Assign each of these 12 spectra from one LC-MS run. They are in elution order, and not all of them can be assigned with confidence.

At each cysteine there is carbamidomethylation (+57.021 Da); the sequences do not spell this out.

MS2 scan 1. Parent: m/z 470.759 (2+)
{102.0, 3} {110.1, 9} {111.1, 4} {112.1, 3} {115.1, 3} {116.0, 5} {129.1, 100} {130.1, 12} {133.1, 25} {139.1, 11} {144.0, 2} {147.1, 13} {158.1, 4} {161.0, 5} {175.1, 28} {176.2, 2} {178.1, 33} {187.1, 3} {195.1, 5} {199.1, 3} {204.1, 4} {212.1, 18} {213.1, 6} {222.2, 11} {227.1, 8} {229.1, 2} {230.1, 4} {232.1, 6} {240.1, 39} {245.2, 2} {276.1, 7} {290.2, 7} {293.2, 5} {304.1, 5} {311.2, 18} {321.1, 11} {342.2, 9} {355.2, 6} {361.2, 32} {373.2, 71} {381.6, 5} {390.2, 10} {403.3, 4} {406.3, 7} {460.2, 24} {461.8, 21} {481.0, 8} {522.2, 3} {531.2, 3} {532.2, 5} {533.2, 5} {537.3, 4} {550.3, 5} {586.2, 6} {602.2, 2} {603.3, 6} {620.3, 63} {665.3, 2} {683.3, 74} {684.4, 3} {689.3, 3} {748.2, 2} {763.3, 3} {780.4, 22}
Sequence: EKPNVPEK
Conf.: 95%
Next best: nothing close
Modifications: none; Molecular formula: C41H69N11O14; Matched intensity: 42%; Neutral mass: 939.503 Da
Identified fragments:
- y(1), 147.1
- y(2), 276.1
- y(3), 373.2
- y(5), 586.2
- y(6), 683.3
- y(6)^2+, 342.2
- y(1)-18, 129.1
- b(2)-18, 240.1
- b(5)-18, 550.3
- a(1), 102.0
- a(2), 230.1
- precursor-18^2+, 461.8
- y(6) 13C, 684.4

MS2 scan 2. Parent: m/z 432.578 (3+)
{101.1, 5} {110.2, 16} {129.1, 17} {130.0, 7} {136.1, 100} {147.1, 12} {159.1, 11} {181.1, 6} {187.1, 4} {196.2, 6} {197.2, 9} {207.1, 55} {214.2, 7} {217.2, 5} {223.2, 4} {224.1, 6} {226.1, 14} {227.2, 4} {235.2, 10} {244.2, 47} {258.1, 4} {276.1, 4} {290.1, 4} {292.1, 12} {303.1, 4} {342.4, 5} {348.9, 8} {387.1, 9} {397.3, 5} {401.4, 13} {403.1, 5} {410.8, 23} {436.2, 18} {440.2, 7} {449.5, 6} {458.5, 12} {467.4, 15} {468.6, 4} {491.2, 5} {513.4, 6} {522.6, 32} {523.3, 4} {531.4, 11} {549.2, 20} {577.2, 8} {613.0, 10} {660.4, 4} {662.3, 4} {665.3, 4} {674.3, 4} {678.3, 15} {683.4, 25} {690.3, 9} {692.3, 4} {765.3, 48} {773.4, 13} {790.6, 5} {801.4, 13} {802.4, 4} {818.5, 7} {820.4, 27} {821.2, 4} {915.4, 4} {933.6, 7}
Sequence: AYQLHSRPVPK
Conf.: 99%
Next best: nothing close
Modifications: none; Molecular formula: C59H94N18O15; Matched intensity: 52%; Neutral mass: 1294.712 Da
Identified fragments:
- y(1), 147.1
- y(2), 244.2
- y(4), 440.2
- y(6), 683.4
- y(7), 820.4
- y(7)^2+, 410.8
- y(8), 933.6
- y(8)^2+, 467.4
- y(9)^2+, 531.4
- y(10)^2+, 613.0
- b(2), 235.2
- y(1)-18, 129.1
- y(2)-18, 226.1
- y(8)-18^2+, 458.5
- b(2)-18, 217.2
- a(2), 207.1
- imm H, 110.2
- imm Y, 136.1

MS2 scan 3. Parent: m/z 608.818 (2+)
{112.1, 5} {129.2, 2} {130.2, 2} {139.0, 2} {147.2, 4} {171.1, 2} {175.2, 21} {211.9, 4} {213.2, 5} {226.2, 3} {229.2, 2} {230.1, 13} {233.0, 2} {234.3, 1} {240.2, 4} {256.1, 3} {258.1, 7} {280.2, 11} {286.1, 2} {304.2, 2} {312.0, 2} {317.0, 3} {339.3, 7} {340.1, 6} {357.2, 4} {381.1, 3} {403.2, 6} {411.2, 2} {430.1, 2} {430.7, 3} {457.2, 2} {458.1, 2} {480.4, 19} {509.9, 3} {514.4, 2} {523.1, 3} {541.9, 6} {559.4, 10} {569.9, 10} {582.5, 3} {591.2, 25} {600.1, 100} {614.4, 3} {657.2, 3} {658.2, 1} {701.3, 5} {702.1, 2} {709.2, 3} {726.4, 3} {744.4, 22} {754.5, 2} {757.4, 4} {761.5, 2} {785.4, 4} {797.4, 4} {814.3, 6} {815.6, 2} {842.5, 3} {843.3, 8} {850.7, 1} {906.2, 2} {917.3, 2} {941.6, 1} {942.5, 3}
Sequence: QEVVSDRVER
Conf.: 99%
Next best: nothing close
Modifications: none; Molecular formula: C49H85N17O19; Matched intensity: 60%; Neutral mass: 1215.621 Da
Identified fragments:
- y(1), 175.2
- y(2), 304.2
- y(3), 403.2
- y(4), 559.4
- y(7)^2+, 430.7
- y(8)^2+, 480.4
- b(2), 258.1
- b(3), 357.2
- b(7), 814.3
- y(6)-17, 744.4
- y(7)-18, 842.5
- y(7)-17, 843.3
- y(8)-17, 942.5
- b(2)-18, 240.2
- b(3)-18, 339.3
- b(7)-17, 797.4
- a(2), 230.1
- precursor-18^2+, 600.1

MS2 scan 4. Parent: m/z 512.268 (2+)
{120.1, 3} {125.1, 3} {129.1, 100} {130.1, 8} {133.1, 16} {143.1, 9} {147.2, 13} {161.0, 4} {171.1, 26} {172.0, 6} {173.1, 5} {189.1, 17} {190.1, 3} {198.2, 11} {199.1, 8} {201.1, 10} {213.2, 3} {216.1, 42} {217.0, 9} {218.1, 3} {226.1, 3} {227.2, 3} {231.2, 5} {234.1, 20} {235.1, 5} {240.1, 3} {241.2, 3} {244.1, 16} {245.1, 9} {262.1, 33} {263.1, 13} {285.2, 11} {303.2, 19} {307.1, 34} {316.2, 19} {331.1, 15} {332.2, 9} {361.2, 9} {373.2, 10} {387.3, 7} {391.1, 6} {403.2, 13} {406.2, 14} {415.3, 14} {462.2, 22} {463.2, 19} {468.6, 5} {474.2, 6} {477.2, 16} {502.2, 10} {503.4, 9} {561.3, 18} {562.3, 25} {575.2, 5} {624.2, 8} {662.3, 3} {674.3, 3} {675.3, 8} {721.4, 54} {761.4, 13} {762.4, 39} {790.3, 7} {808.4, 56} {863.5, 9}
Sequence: SKSPFAVCK
Conf.: 99%
Next best: nothing close
Modifications: only the fixed ones; Molecular formula: C45H74N12O13S; Matched intensity: 43%; Neutral mass: 1022.521 Da
Identified fragments:
- y(1), 147.2
- y(2), 307.1
- y(3), 406.2
- y(4), 477.2
- y(5), 624.2
- y(6), 721.4
- y(6)^2+, 361.2
- y(7), 808.4
- b(2), 216.1
- b(3), 303.2
- y(1)-18, 129.1
- y(7)-18, 790.3
- b(2)-18, 198.2
- b(3)-18, 285.2
- imm F, 120.1

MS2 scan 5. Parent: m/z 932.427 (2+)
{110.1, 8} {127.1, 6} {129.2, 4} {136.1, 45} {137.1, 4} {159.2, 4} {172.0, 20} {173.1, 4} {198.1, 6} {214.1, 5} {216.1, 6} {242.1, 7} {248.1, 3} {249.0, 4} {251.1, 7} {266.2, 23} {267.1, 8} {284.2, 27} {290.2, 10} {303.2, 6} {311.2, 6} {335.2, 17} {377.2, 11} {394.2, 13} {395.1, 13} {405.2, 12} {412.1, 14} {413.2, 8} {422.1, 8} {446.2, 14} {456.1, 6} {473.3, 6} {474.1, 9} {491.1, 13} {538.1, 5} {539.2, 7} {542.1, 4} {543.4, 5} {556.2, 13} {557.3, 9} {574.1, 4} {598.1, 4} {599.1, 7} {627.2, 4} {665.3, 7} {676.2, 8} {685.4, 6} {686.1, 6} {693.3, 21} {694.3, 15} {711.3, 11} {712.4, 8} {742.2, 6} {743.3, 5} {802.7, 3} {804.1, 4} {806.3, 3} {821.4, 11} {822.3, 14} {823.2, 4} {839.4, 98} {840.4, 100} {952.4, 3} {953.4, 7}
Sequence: GNYSSQSGMIPGSWQHK
Conf.: 99%
Next best: nothing close
Modifications: none; Molecular formula: C80H118N24O26S; Matched intensity: 47%; Neutral mass: 1862.839 Da
Identified fragments:
- y(2), 284.2
- y(3), 412.1
- y(5), 685.4
- y(6), 742.2
- y(7), 839.4
- y(8), 952.4
- b(2), 172.0
- b(3), 335.2
- b(4), 422.1
- y(2)-18, 266.2
- y(3)-17, 395.1
- y(7)-18, 821.4
- y(7)-17, 822.3
- b(4)-17, 405.2
- b(5)-18, 491.1
- a(4) or y(3)-18, 394.2
- imm H, 110.1
- imm Y, 136.1
- imm W, 159.2
- y(7)-17 13C, 823.2

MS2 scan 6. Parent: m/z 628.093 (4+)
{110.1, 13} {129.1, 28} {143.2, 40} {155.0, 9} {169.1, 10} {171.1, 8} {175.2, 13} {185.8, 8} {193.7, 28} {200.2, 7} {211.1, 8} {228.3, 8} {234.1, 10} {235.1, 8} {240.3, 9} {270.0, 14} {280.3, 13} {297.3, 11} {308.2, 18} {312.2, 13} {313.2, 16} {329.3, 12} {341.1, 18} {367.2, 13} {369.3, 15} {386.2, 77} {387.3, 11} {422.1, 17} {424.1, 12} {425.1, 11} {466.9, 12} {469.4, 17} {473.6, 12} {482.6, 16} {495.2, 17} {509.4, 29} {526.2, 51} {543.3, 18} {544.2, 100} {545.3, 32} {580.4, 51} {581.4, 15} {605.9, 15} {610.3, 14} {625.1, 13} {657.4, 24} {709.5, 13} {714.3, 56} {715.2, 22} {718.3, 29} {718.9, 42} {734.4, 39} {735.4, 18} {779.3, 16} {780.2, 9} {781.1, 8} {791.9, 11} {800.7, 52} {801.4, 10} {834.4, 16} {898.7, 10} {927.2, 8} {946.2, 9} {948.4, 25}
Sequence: KGPLIAPGPDGAPAKGDGPVGLGTPGGR
Conf.: 90%
Next best: nothing close
Modifications: none; Molecular formula: C110H181N33O34; Matched intensity: 47%; Neutral mass: 2508.343 Da
Identified fragments:
- y(1), 175.2
- y(4), 386.2
- y(4)^2+, 193.7
- y(6), 544.2
- y(7), 657.4
- y(7)^2+, 329.3
- y(16)^2+, 718.3
- b(5), 509.4
- b(6), 580.4
- b(8), 734.4
- b(18)^2+, 800.7
- b(20)^2+, 898.7
- b(21)^2+, 927.2
- b(2)-17, 169.1
- y(8) or b(16)^2+, 714.3
- y(4) 13C, 387.3
- y(6) 13C, 545.3
- b(6) 13C, 581.4
- b(8) 13C, 735.4

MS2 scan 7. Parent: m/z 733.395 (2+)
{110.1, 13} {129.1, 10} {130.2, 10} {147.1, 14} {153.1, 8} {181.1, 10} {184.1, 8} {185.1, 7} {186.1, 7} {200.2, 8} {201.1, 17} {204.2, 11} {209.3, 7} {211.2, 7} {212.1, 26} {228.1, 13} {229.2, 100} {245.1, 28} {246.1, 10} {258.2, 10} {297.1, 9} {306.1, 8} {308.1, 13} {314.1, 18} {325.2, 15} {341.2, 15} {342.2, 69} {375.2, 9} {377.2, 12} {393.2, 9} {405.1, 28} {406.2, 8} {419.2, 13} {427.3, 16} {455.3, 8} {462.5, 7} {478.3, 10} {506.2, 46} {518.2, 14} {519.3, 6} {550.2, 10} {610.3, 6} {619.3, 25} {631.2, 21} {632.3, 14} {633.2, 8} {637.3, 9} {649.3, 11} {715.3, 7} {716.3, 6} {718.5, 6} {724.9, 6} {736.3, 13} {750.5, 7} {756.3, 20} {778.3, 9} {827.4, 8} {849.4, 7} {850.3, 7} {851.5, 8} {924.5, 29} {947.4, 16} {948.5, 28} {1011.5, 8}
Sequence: NNLLSPAHIMVEK
Conf.: 99%
Next best: nothing close
Modifications: none; Molecular formula: C64H108N18O19S; Matched intensity: 50%; Neutral mass: 1464.775 Da
Identified fragments:
- y(1), 147.1
- y(3), 375.2
- y(4), 506.2
- y(5), 619.3
- y(6), 756.3
- y(7), 827.4
- y(8), 924.5
- y(9), 1011.5
- b(2), 229.2
- b(3), 342.2
- b(4), 455.3
- y(1)-18, 129.1
- y(2)-18, 258.2
- b(2)-18, 211.2
- b(2)-17, 212.1
- b(3)-17, 325.2
- a(2), 201.1
- a(3), 314.1
- a(4), 427.3
- imm H, 110.1

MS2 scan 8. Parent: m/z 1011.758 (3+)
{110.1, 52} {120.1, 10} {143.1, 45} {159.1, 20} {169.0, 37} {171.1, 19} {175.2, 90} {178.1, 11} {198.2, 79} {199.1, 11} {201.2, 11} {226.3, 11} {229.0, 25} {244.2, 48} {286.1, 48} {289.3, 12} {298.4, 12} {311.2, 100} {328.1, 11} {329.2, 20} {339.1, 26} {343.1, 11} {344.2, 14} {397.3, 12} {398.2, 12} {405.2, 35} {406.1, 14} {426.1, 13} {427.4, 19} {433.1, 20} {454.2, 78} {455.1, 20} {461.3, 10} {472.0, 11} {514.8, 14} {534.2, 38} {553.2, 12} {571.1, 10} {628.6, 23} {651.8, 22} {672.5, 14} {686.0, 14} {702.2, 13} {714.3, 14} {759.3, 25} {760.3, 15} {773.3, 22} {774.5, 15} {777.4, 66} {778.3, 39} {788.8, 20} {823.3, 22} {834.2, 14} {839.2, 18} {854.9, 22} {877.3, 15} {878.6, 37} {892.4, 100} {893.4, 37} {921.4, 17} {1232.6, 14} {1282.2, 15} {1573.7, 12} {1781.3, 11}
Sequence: EGGIDMDAFQEREEGHAGPDDNEEVMR
Conf.: 90%
Next best: nothing close
Modifications: none; Molecular formula: C122H185N37O50S2; Matched intensity: 50%; Neutral mass: 3032.252 Da
Identified fragments:
- y(1), 175.2
- y(3), 405.2
- y(4), 534.2
- y(6), 777.4
- y(7), 892.4
- y(11), 1232.6
- y(16)^2+, 921.4
- y(22)^3+, 854.9
- b(3), 244.2
- b(5), 472.0
- b(24)^3+, 877.3
- y(6)-18, 759.3
- b(2)-18, 169.0
- b(4)-18, 339.1
- b(5)-18, 454.2
- a(2), 159.1
- a(4), 329.2
- imm H, 110.1
- imm F, 120.1
- b(5)-18 13C, 455.1
- y(6)-18 13C, 760.3
- y(6) 13C, 778.3
- y(7) 13C, 893.4

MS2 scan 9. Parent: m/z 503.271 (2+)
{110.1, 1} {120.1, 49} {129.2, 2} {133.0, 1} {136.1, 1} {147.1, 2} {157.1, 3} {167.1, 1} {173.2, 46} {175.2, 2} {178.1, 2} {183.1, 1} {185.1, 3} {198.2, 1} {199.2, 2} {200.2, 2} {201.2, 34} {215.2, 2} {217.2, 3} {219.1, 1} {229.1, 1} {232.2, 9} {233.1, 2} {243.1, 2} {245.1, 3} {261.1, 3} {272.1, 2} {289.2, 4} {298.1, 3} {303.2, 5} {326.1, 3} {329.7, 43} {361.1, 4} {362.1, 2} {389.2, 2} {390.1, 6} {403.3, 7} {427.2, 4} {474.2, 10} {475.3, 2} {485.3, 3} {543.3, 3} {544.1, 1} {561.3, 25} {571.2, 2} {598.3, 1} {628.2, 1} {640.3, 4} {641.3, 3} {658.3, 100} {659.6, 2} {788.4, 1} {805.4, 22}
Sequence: SLFPSLEGR
Conf.: 99%
Next best: nothing close
Modifications: none; Molecular formula: C45H72N12O14; Matched intensity: 83%; Neutral mass: 1004.527 Da
Identified fragments:
- y(1), 175.2
- y(2), 232.2
- y(3), 361.1
- y(4), 474.2
- y(5), 561.3
- y(6), 658.3
- y(6)^2+, 329.7
- y(7), 805.4
- y(7)^2+, 403.3
- b(2), 201.2
- y(1)-18, 157.1
- y(2)-17, 215.2
- y(5)-18, 543.3
- y(6)-18, 640.3
- b(4)-18, 427.2
- a(2), 173.2
- imm F, 120.1
- y(4) 13C, 475.3
- y(5)-18 13C, 544.1

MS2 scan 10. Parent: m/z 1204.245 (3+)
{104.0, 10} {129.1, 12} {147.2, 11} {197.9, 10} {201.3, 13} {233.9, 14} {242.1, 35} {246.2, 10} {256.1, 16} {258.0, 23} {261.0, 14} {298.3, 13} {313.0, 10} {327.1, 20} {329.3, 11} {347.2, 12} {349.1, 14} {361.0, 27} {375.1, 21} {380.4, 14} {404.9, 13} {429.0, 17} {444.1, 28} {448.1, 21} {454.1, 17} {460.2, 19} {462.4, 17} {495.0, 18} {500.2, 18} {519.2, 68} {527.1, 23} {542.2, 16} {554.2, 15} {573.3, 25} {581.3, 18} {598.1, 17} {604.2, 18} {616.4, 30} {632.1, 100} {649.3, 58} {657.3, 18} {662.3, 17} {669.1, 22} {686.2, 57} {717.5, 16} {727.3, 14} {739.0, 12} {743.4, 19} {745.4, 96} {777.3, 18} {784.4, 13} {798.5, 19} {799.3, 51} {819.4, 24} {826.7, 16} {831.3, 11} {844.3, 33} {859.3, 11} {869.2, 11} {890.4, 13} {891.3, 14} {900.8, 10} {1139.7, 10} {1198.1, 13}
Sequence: MENSGNSVSEIIKPCSVNLIASTSSDIQNSVDSK
Conf.: 60%
Next best: MENSGSSVSEIIKPCSVNLIASTSNDLQNSVDSK, 30%
Neutral mass: 3609.713 Da
Identified fragments for the first candidate:
- y(1), 147.2
- y(3), 349.1
- y(4), 448.1
- y(6), 649.3
- y(7), 777.3
- y(22)^3+, 784.4
- b(3), 375.1
- b(5), 519.2
- b(8), 819.4
- y(1)-18, 129.1
- a(3), 347.2
- y(8) or y(17)^2+, 890.4
- imm M, 104.0

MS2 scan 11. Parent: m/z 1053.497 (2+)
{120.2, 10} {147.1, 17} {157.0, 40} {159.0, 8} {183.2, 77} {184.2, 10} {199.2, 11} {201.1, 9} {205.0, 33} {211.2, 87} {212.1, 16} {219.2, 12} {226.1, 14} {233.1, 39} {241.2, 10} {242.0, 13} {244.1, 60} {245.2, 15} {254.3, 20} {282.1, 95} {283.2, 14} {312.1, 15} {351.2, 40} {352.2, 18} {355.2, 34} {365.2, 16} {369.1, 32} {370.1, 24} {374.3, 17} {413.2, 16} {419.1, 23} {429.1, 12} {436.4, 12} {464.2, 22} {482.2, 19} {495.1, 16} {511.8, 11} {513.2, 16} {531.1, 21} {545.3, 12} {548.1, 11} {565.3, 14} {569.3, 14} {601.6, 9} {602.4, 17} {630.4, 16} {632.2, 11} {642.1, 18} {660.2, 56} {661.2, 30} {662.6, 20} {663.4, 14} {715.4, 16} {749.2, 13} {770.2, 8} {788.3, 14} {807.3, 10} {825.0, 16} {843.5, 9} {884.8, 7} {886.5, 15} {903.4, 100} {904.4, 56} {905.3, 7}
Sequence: TMPLASLFVDQPGSCEEPK
Conf.: 90%
Next best: nothing close
Modifications: only the fixed ones; Molecular formula: C91H144N22O31S2; Matched intensity: 27%; Neutral mass: 2104.979 Da
Identified fragments:
- y(1), 147.1
- y(2), 244.1
- y(6), 749.2
- y(8), 903.4
- b(2), 233.1
- y(2)-18, 226.1
- y(3)-18, 355.2
- b(3)-18, 312.1
- b(8)-18, 843.5
- a(2), 205.0
- imm F, 120.2
- y(8) 13C, 904.4

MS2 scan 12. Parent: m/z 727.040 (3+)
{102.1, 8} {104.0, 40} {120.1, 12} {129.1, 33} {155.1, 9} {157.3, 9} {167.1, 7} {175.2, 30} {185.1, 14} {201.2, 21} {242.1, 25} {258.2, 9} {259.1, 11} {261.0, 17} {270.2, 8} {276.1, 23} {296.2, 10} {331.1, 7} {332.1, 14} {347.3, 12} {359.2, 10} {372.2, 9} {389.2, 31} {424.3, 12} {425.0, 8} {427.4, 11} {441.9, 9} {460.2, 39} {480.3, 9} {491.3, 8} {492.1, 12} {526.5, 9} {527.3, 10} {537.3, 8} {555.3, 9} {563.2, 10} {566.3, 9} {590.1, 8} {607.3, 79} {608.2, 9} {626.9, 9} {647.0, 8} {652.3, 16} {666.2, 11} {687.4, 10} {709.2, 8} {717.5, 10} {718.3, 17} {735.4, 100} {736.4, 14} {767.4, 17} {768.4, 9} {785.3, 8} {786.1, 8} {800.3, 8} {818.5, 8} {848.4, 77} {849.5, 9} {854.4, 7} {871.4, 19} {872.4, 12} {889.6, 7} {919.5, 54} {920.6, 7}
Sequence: EALKLDDSQMEALQFALTR
Conf.: 99%
Next best: nothing close
Modifications: none; Molecular formula: C94H155N25O32S; Matched intensity: 62%; Neutral mass: 2178.098 Da
Identified fragments:
- y(1), 175.2
- y(2), 276.1
- y(3), 389.2
- y(4), 460.2
- y(5), 607.3
- y(6), 735.4
- y(7), 848.4
- y(8), 919.5
- b(2), 201.2
- b(5), 555.3
- b(7), 785.3
- b(10)^2+, 566.3
- b(12)^2+, 666.2
- y(2)-18, 258.2
- y(2)-17, 259.1
- y(3)-17, 372.2
- y(6)-17, 718.3
- b(4)-18, 424.3
- b(5)-18, 537.3
- b(8)-18, 854.4
- a(1), 102.1
- a(5), 527.3
- imm M, 104.0
- imm F, 120.1
- y(5) 13C, 608.2
- y(6) 13C, 736.4
- y(7) 13C, 849.5
- y(8) 13C, 920.6

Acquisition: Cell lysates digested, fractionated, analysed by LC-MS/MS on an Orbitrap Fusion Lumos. The sample was digested using trypsin. Spectra from Orbitrap Fusion Lumos. Fragment tolerance: 0.5 m/z.